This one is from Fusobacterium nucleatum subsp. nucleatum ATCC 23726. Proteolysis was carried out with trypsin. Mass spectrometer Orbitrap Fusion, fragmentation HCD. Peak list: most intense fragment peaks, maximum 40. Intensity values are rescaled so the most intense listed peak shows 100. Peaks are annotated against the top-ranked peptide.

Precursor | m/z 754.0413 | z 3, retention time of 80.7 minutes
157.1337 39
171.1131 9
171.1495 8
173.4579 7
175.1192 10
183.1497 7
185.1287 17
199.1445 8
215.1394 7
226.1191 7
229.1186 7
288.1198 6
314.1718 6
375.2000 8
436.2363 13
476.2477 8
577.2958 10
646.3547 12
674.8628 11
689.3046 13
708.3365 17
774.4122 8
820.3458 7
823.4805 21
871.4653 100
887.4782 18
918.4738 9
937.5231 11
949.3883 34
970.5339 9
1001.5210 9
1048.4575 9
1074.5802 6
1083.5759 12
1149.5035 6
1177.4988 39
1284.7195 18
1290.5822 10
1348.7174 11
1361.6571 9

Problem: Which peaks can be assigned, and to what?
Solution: y1 at 175.1192; TL internal at 215.1394; PQ internal at 226.1191; EV internal at 229.1186; y3 at 375.2000; y8²⁺ at 436.2363; y6 at 646.3547; b6 at 689.3046; y7 at 774.4122; b7 at 820.3458; y8 at 871.4653; b8 at 949.3883; y9 at 970.5339; b9 at 1048.4575; a10 at 1149.5035; b10 at 1177.4988; b11 at 1290.5822

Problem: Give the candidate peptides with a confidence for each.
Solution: RMQSGEMEVELVPQGTLAER
Confidence: near certain
Probable co-eluting peptide: AIEANNDLAPLHNPANLM[+15.9949]GIR, 3+, precursor 754.06. Ions: b2 at 185.1287; b3 at 314.1718; y8 at 887.4782; y9 at 1001.5210; y12 at 1348.7174